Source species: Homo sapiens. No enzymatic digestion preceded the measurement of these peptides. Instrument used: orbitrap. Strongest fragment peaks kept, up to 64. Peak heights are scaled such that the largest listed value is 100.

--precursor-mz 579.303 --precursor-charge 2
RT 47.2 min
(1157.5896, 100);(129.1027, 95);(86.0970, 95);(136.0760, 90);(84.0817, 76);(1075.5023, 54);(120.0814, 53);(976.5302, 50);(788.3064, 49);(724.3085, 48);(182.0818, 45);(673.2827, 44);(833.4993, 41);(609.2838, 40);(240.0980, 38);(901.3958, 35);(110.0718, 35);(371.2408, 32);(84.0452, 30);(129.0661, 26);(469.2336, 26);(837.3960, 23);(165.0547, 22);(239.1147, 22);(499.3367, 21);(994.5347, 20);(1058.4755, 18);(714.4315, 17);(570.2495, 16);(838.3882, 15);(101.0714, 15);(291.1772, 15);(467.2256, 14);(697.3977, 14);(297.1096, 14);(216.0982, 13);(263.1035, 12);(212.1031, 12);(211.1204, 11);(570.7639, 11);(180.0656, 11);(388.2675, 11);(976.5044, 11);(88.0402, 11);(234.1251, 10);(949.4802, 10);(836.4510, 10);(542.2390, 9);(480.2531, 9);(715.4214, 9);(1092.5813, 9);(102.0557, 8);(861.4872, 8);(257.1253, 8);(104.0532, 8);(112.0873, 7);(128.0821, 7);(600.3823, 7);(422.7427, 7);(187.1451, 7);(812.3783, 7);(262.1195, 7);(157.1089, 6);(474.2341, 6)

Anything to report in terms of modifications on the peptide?
No, nothing to report.

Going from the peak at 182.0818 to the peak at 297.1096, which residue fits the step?
A gap of 115.0278 fits aspartate (D), residue mass 115.0269.

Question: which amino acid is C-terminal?
Tyrosine [Y].

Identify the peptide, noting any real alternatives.
  RTLKTNFDY (99%)

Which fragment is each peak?
immonium K-17 at 84.0817, immonium L/I at 86.0970, immonium D at 88.0402, immonium R-17 at 112.0873, immonium F at 120.0814, immonium Y at 136.0760, y1 at 182.0818, y2 at 297.1096, b3 at 371.2408, b7-17^2+ at 422.7427, b8-17^2+ at 480.2531, b4 at 499.3367, b5 at 600.3823, b6-17 at 697.3977, b6 at 714.4315, a7 at 833.4993, b7 at 861.4872, b8 at 976.5302

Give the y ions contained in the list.
y1 and y2.

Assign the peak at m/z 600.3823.
The signal at m/z 600.3823 corresponds to b5, namely the first 5 residues (RTLKT), charge 1+.

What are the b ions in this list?
b3, b4, b5, b6, b7 and b8.